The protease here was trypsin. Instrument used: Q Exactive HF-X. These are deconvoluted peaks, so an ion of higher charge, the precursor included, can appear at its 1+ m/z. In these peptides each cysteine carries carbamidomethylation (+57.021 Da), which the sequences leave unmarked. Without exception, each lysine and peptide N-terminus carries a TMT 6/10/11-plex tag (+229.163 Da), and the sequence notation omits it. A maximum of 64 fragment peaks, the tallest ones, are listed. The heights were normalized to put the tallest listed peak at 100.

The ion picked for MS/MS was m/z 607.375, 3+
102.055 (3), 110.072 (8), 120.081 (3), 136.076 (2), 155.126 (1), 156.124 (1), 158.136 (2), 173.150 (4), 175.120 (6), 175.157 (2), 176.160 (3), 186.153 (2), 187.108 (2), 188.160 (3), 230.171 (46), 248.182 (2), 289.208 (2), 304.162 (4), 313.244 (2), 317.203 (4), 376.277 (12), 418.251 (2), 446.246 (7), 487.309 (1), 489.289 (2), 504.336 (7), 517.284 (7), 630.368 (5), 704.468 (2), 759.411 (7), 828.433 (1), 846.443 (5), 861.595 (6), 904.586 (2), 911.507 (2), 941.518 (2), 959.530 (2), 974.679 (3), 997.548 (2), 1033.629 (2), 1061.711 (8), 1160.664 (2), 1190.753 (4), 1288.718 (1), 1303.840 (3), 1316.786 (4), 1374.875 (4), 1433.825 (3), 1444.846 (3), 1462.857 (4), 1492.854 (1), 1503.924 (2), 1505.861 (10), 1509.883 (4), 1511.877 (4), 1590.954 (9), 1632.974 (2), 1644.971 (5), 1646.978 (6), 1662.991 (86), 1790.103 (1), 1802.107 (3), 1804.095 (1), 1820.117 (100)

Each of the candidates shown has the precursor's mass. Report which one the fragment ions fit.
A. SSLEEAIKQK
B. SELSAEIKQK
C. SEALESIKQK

C = SEALESIKQK.

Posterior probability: 99%
Peaks accounted for: 102.055: immonium E; 230.171: whole tag; 289.208: a1; 317.203: b1; 376.277: y1; 418.251: a2; 446.246: b2; 487.309: y2-NH3; 489.289: a3; 504.336: y2; 517.284: b3; 630.368: b4; 759.411: b5; 828.433: b6-H2O; 846.443: b6; 861.595: y3; 941.518: b7-H2O; 959.530: b7; 974.679: y4; 1061.711: y5; 1190.753: y6; 1303.840: y7; 1316.786: b8; 1374.875: y8; 1444.846: b9; 1503.924: y9; 1820.117: precursor